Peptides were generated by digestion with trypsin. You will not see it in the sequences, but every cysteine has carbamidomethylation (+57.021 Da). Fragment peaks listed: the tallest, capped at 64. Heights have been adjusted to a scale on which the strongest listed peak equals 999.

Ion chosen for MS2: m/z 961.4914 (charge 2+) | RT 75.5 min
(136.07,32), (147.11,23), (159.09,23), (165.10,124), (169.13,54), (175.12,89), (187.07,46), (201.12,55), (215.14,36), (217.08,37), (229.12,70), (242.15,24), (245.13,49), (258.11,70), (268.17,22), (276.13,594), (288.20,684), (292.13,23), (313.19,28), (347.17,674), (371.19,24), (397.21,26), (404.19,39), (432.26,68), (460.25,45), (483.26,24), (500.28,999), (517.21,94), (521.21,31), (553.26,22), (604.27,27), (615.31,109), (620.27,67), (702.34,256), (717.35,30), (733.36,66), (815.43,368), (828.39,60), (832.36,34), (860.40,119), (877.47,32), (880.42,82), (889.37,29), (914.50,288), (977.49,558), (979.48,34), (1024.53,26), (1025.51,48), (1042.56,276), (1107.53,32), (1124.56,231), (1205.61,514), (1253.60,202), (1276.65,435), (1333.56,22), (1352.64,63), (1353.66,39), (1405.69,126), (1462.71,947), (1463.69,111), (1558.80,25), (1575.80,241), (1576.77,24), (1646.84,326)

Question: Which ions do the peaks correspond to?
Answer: y1 = 175.12, y2 = 288.20, y4 = 500.28, y5 = 615.31, y6 = 702.34, y7 = 815.43, y8 = 914.50, y9 = 1042.56, y10 = 1205.61, y11 = 1276.65, y12 = 1405.69, y13 = 1462.71, y14 = 1575.80, y15 = 1646.84, b2 = 276.13, b3 = 347.17, b4 = 460.25, b7 = 717.35, b8 = 880.42, y4-NH3 = 483.26, y9-H2O = 1024.53, a4 = 432.26, int GE = 187.07, int LS = 201.12, int DL = 229.12, int AIG = 242.15, int GEA = 258.11, int YQ = 292.13, int QAI = 313.19, int AIGE = 371.19

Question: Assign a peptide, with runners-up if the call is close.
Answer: FQAIGEAYQVLSDPDLR, firm, 99%

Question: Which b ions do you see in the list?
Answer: b2, b3, b4, b7 and b8.

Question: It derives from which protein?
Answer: J domain-containing protein (SMACR_07415, A0A8S8ZLT3), residues 48 to 64.

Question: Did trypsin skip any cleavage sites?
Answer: None present.

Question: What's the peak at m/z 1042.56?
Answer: The peak at m/z 1042.56 is assigned to y9, which represents the last 9 residues (QVLSDPDLR), charge 1+.